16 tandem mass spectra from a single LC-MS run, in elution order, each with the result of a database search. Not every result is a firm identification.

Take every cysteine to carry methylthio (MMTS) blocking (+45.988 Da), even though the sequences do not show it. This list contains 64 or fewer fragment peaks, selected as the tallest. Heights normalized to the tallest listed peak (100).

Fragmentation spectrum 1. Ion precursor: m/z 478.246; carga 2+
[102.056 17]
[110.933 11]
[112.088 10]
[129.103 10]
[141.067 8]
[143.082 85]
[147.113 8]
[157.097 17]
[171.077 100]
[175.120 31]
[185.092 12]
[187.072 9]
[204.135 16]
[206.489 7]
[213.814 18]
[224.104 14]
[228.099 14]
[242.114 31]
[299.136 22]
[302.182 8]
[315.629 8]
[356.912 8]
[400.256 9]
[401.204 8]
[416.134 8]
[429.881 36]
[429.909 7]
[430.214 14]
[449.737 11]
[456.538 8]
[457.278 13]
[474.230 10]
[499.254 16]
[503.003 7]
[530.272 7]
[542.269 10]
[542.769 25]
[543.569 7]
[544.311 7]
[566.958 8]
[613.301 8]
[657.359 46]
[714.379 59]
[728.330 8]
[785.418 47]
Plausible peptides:
- GP(ox)AGP(ox)SGPVGK (confidence 90%)
Elemental formula: C40H66N12O15 | Theoretical neutral mass: 954.4771 Da | Matched intensity: 60%
Annotated peaks: 147.113 is y_1+, 204.135 is y_2+, 400.256 is y_4+, 457.278 is y_5+, 544.311 is y_6+, 657.359 is y_7+, 714.379 is y_8+, 785.418 is y_9+, 449.737 is y_10++, 171.077 is b_2+, 242.114 is b_3+, 299.136 is b_4+, 129.103 is y_1-H2O+, 224.104 is b_3-H2O+, 143.082 is a_2+, 157.097 is int. VG, 185.092 is int. P(ox)A

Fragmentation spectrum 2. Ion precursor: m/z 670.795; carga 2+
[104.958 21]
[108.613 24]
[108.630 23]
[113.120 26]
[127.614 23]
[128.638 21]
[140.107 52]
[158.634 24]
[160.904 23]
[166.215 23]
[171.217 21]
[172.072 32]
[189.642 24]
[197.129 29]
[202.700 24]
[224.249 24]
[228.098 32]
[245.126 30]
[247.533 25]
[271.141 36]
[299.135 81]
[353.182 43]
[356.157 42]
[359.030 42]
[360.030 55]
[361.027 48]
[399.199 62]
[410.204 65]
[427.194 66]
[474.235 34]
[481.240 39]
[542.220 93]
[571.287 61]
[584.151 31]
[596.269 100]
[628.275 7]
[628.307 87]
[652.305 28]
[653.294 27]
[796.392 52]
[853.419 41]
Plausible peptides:
- GNSGGDGPAGPP(ox)GER (confidence 35%)
- something unlisted (confidence 65%)
Annotated peaks: 474.235 is y_4+, 571.287 is y_5+, 628.307 is y_6+, 796.392 is y_8+, 853.419 is y_9+, 172.072 is b_2+

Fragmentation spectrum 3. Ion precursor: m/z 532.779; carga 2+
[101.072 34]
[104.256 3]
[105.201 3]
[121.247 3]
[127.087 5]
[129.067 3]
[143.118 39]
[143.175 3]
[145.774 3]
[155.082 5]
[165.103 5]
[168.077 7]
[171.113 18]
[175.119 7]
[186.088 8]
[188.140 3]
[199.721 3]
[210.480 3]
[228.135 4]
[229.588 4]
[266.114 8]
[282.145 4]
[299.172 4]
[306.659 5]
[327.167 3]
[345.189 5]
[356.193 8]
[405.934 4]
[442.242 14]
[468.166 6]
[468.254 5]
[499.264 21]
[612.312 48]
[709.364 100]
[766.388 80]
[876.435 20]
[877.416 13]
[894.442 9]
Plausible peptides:
- GLQGPP(ox)GPP(ox)GR (confidence 75%)
- something unlisted (confidence 25%)
Annotated peaks: 175.119 is y_1+, 345.189 is y_3+, 442.242 is y_4+, 499.264 is y_5+, 612.312 is y_6+, 306.659 is y_6++, 709.364 is y_7+, 766.388 is y_8+, 894.442 is y_9+, 171.113 is b_2+, 299.172 is b_3+, 356.193 is b_4+, 877.416 is y_9-NH3+, 282.145 is b_3-NH3+, 143.118 is a_2+, 127.087 is int. GP-CO, 155.082 is int. GP, 186.088 is int. QG, 101.072 is imm(Q)

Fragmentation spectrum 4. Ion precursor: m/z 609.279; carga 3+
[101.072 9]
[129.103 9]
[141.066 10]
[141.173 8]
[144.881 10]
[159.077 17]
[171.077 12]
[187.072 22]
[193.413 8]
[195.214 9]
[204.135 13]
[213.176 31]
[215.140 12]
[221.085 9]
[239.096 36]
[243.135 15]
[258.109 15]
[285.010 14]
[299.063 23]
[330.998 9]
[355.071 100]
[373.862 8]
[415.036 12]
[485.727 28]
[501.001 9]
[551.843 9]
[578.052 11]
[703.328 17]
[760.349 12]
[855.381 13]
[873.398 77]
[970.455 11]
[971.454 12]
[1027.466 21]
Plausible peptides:
- GEP(ox)GSVGAQGPP(ox)GPSGEEGK (confidence 35%)
- something unlisted (confidence 65%)
Annotated peaks: 204.135 is y_2+, 703.328 is y_7+, 760.349 is y_8+, 873.398 is y_9+, 970.455 is y_10+, 485.727 is y_10++, 1027.466 is y_11+, 187.072 is b_2+, 129.103 is y_1-H2O+, 855.381 is y_9-H2O+, 159.077 is a_2+, 258.109 is int. P(ox)GS, 101.072 is imm(Q), 971.454 is y_10+ isotope

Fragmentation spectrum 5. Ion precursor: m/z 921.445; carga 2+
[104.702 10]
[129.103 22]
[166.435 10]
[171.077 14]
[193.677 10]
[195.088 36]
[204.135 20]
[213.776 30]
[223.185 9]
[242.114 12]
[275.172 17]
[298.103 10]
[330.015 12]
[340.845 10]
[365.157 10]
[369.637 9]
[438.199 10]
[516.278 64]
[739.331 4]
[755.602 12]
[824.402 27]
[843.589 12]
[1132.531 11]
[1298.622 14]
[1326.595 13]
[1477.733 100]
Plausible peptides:
- GHP(ox)GPP(ox)GPP(ox)GEQGLP(ox)GAAGK (confidence 30%)
- something unlisted (confidence 70%)
Annotated peaks: 204.135 is y_2+, 275.172 is y_3+, 516.278 is y_6+, 1477.733 is y_16+, 824.402 is y_18++, 195.088 is b_2+, 365.157 is b_4+, 129.103 is y_1-H2O+, 171.077 is int. P(ox)G, 242.114 is int. P(ox)GA, 438.199 is int. P(ox)GPP(ox)G

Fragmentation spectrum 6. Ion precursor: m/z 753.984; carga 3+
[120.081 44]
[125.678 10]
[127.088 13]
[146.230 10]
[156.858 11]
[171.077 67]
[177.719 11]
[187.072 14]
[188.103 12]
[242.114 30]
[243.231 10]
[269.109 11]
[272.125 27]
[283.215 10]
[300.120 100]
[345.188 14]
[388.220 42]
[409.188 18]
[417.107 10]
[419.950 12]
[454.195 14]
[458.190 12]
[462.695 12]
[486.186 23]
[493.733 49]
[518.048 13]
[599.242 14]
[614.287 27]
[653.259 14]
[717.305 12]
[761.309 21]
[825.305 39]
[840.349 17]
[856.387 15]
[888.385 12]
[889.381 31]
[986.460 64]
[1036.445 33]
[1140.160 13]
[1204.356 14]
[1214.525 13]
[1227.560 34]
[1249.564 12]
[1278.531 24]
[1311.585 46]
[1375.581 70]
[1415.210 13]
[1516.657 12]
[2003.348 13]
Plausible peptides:
- GEP(ox)GEP(ox)GTAGPP(ox)GPSVGDEDSM(ox)R (confidence 35%)
- something unlisted (confidence 65%)
Annotated peaks: 409.188 is y_3+, 653.259 is y_5+, 825.305 is y_7+, 462.695 is y_8++, 1278.531 is y_12+, 1375.581 is y_13+, 187.072 is b_2+, 300.120 is b_3+, 486.186 is b_5+, 599.242 is b_6+, 345.188 is y_3-CH4SO+, 761.309 is y_7-CH4SO+, 1214.525 is y_12-CH4SO+, 1311.585 is y_13-CH4SO+, 272.125 is a_3+, 458.190 is a_5+, 242.114 is int. GPS

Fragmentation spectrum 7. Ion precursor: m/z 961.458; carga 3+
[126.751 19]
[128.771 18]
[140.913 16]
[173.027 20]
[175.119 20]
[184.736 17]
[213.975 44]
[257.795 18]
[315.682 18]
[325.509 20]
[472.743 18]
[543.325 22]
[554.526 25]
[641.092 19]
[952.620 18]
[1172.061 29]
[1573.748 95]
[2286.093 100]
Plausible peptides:
- GEQGPAGPP(ox)GFQGLP(ox)GP(ox)SGTTGEVGKP(ox)GER (confidence 35%)
- something unlisted (confidence 65%)
Annotated peaks: 175.119 is y_1+, 472.743 is y_9++, 1573.748 is y_16+, 2286.093 is y_23+, 1172.061 is y_24++

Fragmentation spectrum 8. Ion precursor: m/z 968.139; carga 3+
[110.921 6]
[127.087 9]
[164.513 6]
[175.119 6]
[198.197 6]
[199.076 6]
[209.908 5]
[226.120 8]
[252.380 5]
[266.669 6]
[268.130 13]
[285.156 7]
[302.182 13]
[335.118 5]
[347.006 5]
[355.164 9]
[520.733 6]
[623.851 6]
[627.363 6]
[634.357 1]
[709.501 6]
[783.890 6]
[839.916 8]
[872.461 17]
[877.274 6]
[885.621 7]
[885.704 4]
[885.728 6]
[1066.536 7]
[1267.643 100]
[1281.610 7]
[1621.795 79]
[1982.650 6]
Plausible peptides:
- GPTGSAGTSGPP(ox)GLAGPP(ox)GSP(ox)GPQGSTGPQGIR (confidence 30%)
- something unlisted (confidence 70%)
Annotated peaks: 175.119 is y_1+, 627.363 is y_6+, 872.461 is y_9+, 1267.643 is y_13+, 1621.795 is y_17+, 839.916 is y_18++, 1281.610 is b_16+, 127.087 is a_2+, 226.120 is int. PQ, 268.130 is int. GPP(ox), 355.164 is int. SGPP(ox)

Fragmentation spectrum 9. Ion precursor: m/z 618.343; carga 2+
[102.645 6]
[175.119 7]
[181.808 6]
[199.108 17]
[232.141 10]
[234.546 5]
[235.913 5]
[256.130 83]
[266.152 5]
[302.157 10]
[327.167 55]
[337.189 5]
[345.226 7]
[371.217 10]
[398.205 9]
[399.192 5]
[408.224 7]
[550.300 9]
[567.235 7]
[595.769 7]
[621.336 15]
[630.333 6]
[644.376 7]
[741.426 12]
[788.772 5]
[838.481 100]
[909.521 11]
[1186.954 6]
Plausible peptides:
- (fo)-VAGAAPPAAAAAAAK (confidence 40%)
- something unlisted (confidence 60%)
Annotated peaks: 644.376 is y_8+, 741.426 is y_9+, 371.217 is y_9++, 838.481 is y_10+, 909.521 is y_11+, 199.108 is b_2+, 256.130 is b_3+, 327.167 is b_4+, 398.205 is b_5+, 266.152 is int. APP, 337.189 is int. AAPP, 408.224 is int. PPAAA

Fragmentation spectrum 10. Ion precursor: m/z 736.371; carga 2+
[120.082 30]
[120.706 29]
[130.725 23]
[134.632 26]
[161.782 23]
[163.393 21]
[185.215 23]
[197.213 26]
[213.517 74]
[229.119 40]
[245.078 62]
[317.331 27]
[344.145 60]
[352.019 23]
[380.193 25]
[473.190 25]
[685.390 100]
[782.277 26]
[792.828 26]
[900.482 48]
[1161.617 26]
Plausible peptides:
- (fo)-SLDEVSQPAQELK (confidence 40%)
- something unlisted (confidence 60%)
Annotated peaks: 685.390 is y_6+, 900.482 is y_8+, 229.119 is b_2+, 344.145 is b_3+, 473.190 is b_4+

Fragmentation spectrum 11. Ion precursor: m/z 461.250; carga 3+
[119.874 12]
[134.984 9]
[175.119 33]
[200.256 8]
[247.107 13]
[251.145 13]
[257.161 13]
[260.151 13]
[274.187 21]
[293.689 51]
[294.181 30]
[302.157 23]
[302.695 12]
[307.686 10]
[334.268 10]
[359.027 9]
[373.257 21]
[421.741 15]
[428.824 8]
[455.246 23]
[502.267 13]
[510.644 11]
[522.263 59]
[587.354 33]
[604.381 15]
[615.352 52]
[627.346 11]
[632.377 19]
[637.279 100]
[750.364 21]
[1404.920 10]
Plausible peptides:
- QYK(me3)GIIDCVVR (confidence 85%)
- something unlisted (confidence 15%)
Elemental formula: C61H104N16O16S2 | Theoretical neutral mass: 1380.7258 Da | Matched intensity: 57%
Annotated peaks: 175.119 is y_1+, 274.187 is y_2+, 373.257 is y_3+, 637.279 is y_5+, 750.364 is y_6+, 627.346 is y_10++, 260.151 is b_4++, 632.377 is b_5+, 257.161 is y_2-NH3+, 502.267 is b_4-NH3+, 251.145 is b_4-H2O++, 615.352 is b_5-NH3+, 307.686 is b_5-H2O++, 421.741 is b_7-H2O++, 604.381 is a_5+, 455.246 is precursor-H2O+++

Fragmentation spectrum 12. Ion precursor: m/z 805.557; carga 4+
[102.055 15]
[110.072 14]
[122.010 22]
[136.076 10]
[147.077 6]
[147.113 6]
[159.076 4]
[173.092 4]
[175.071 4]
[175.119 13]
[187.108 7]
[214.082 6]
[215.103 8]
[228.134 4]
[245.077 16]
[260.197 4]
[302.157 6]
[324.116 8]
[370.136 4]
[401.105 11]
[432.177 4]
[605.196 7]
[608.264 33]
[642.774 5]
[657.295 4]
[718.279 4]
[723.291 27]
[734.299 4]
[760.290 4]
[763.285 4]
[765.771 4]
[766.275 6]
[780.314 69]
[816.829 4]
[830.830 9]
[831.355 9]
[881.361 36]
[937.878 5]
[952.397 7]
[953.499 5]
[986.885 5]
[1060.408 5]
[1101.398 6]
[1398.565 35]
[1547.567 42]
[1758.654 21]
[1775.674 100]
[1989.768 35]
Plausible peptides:
- CNHGFILSHNNDCIDVDECATGN(deam)GNLCR (confidence 98%)
Elemental formula: C125H195N39O45S8 | Theoretical neutral mass: 3218.1935 Da | Matched intensity: 87%
Annotated peaks: 175.119 is y_1+, 324.116 is y_2+, 608.264 is y_5+, 723.291 is y_6+, 780.314 is y_7+, 881.361 is y_8+, 952.397 is y_9+, 1101.398 is y_10+, 401.105 is b_3+, 605.196 is b_5+, 718.279 is b_6+, 1398.565 is b_12+, 1547.567 is b_13+, 830.830 is b_14++, 1775.674 is b_15+, 937.878 is b_16++, 1989.768 is b_17+, 763.285 is y_7-NH3+, 432.177 is y_8-H2O++, 765.771 is b_13-NH3++, 1758.654 is b_15-NH3+, 986.885 is b_17-NH3++, 122.010 is a_1+, 159.076 is int. TG, 173.092 is int. AT, 187.108 is int. DV-CO, 215.103 is int. DV, 228.134 is int. NL, 245.077 is int. DE, 102.055 is imm(E), 110.072 is imm(H), 766.275 is b_13-NH3++ isotope

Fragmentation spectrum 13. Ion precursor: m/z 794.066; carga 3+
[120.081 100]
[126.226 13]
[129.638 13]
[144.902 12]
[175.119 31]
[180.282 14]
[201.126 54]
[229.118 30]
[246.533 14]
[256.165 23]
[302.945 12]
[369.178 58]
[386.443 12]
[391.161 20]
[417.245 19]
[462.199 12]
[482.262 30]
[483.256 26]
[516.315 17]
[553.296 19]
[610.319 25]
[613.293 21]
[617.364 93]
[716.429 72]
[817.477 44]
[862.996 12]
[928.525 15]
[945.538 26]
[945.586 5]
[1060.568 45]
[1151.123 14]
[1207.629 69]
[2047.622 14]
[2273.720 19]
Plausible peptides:
- DLNGNVFQDAVFN(deam)QTVTVIER (confidence 90%)
Elemental formula: C104H162N28O36 | Theoretical neutral mass: 2379.1707 Da | Matched intensity: 65%
Annotated peaks: 175.119 is y_1+, 417.245 is y_3+, 516.315 is y_4+, 617.364 is y_5+, 716.429 is y_6+, 817.477 is y_7+, 945.538 is y_8+, 1060.568 is y_9+, 1207.629 is y_10+, 229.118 is b_2+, 613.293 is b_6+, 201.126 is a_2+, 391.161 is int. FQD, 462.199 is int. FQDA, 120.081 is imm(F)

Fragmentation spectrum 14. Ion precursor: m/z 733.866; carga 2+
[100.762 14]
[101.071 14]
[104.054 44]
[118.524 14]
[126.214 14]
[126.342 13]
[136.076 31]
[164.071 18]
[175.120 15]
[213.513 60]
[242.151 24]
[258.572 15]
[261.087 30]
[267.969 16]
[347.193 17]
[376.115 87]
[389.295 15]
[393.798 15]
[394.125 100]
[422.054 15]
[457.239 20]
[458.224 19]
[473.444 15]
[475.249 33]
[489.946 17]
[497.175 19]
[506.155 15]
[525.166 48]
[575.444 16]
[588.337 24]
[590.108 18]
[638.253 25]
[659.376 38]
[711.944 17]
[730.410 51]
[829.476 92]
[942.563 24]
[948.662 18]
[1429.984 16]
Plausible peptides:
- (fo)-YSDMIVAAIQAEK (confidence 90%)
Elemental formula: C64H103N15O22S | Theoretical neutral mass: 1465.7123 Da | Matched intensity: 67%
Annotated peaks: 347.193 is y_3+, 475.249 is y_4+, 588.337 is y_5+, 659.376 is y_6+, 730.410 is y_7+, 829.476 is y_8+, 942.563 is y_9+, 394.125 is b_3+, 525.166 is b_4+, 638.253 is b_5+, 457.239 is y_4-H2O+, 458.224 is y_4-NH3+, 261.087 is b_2-H2O+, 376.115 is b_3-H2O+, 164.071 is a_1+, 242.151 is int. IQ, 101.071 is imm(Q), 104.054 is imm(M), 136.076 is imm(Y)

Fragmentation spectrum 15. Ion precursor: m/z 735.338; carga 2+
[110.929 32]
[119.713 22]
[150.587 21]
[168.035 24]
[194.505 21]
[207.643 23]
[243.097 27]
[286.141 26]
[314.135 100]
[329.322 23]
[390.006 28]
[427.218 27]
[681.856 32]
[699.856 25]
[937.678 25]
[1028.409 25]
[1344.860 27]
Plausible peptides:
- (fo)-VDALMDEINFM(ox)K (confidence 25%)
- (fo)-VDALM(ox)DEINFMK (confidence 15%)
- something unlisted (confidence 60%)
Same sequence; the site is what is uncertain.
Annotated peaks, assuming the first: 243.097 is b_2+, 314.135 is b_3+, 427.218 is b_4+, 286.141 is a_3+

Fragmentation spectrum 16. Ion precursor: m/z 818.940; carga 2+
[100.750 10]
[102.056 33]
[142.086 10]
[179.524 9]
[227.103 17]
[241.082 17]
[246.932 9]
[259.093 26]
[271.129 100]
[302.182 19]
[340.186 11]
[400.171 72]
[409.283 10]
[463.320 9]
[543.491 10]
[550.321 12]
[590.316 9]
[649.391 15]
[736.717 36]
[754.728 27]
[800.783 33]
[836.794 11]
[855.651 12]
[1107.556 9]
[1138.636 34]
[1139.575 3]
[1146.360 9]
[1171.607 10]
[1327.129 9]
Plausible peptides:
- (fo)-IEEVPELPLVVEDK (confidence 40%)
- something unlisted (confidence 60%)
Annotated peaks: 1138.636 is y_10+, 142.086 is b_1+, 271.129 is b_2+, 400.171 is b_3+, 340.186 is int. PEL, 409.283 is int. PLVV, 550.321 is int. PELPL, 649.391 is int. PELPLV, 102.056 is imm(E)

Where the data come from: The sample comes from Mus musculus. Atlas of the normal mouse pancreas matrisome, built to inform a synthetic 3D matrix for pancreatic ductal adenocarcinoma organoids. Extracellular matrix proteins from normal pancreata of 10 C57BL/6 mice were profiled by label-free LC-MS/MS. Sample details: strain: C57BL/6; material: pancreas; health: normal; extract: extracellular matrix proteins. The peptides come from proteins digested with trypsin. Mass spectrometer: Q Exactive HF-X.